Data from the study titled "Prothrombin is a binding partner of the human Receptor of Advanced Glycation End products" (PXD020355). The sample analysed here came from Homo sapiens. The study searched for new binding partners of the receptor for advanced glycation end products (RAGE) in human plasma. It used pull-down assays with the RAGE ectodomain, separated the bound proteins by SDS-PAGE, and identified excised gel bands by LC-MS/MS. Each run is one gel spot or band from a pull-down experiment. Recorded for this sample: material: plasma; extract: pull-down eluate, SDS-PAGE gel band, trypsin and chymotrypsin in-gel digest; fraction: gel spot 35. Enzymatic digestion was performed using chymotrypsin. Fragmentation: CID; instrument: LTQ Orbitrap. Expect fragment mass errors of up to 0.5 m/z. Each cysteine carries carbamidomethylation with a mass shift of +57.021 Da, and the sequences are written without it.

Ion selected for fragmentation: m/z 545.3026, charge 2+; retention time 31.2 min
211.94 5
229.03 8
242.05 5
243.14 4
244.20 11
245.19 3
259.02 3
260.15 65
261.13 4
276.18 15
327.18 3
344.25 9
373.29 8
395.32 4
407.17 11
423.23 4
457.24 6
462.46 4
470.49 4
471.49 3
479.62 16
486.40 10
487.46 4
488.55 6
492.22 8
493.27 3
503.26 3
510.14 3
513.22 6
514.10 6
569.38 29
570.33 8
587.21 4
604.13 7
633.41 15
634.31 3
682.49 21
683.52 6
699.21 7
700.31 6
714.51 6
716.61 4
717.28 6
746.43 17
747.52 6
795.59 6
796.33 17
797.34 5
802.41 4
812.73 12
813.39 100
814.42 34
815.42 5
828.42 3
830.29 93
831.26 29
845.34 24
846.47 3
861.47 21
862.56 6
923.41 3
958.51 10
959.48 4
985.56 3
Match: NNDIM[Oxidation]LIKL (0.99)
Formula: C47H84N12O15S; Monoisotopic mass: 1088.5900 Da; Mass error: +0.6 ppm; Backbone bonds with an ion: 7 of 8; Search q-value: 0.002
Explained peaks:
m/z 211.94: b2-NH3
m/z 229.03: b2
m/z 260.15: y2
m/z 327.18: b3-NH3
m/z 344.25: b3
m/z 373.29: y3
m/z 457.24: b4
m/z 486.40: y4
m/z 487.46: y4 iso1
m/z 587.21: b5-NH3
m/z 604.13: b5
m/z 633.41: y5
m/z 634.31: y5 iso1
m/z 699.21: b6-H2O
m/z 717.28: b6
m/z 746.43: y6
m/z 747.52: y6 iso1
m/z 802.41: a7
m/z 813.39: b7-NH3
m/z 814.42: b7-NH3 iso1
m/z 830.29: b7
m/z 831.26: b7 iso1
m/z 861.47: y7
m/z 862.56: y7 iso1
m/z 958.51: b8
m/z 959.48: b8 iso1